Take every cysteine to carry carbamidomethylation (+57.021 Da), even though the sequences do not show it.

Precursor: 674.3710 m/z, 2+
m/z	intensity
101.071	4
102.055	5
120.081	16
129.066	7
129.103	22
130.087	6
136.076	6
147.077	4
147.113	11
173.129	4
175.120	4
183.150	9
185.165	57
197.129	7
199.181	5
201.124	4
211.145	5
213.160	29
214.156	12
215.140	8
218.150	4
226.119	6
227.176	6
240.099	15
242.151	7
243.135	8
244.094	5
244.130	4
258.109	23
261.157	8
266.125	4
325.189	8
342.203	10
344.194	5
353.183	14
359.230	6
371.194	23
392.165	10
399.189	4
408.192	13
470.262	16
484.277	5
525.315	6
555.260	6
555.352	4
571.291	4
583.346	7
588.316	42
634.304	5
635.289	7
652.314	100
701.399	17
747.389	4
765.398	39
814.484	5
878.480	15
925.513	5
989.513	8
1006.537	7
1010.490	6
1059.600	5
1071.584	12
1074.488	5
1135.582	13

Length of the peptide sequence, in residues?
It contains 11 residues.

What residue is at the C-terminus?
K (lysine).

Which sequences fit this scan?
VIEQILPFM(+15.99)NK
Est. probability: 99%

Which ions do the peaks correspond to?
652.31 = y5 | 185.17 = a2 | 588.32 = y5-CH4SO | 765.40 = y6 | 213.16 = b2 | 258.11 = int(EQ) | 371.19 = int(IEQ) | 129.10 = y1-H2O | 701.40 = y6-CH4SO | 120.08 = imm. F | 470.26 = b4 | 878.48 = y7 | 240.10 = int(EQ-H2O) | 353.18 = int(IEQ-H2O) | 408.19 = y3 | 1135.58 = y9 | 1071.58 = y9-CH4SO | 214.16 = int(QI-CO) | 147.11 = y1 | 392.17 = int(PFM(+15.99)) | 342.20 = b3 | 183.15 = int(LP-CO) | 261.16 = y2 | 215.14 = int(IE-CO) | 243.14 = int(IE) | 989.51 = y8-NH3 | 242.15 = int(QI) | 1006.54 = y8 | 583.35 = b5 | 635.29 = y5-NH3 | 130.09 = y1-NH3 | 555.26 = y4 | 227.18 = int(IL) | 484.28 = int(IEQI) | 102.06 = imm. E | 344.19 = y3-CH4SO | 199.18 = int(IL-CO) | 814.48 = y7-CH4SO | 211.15 = int(LP) | 244.13 = y2-NH3 | 101.07 = imm. Q | 555.35 = a5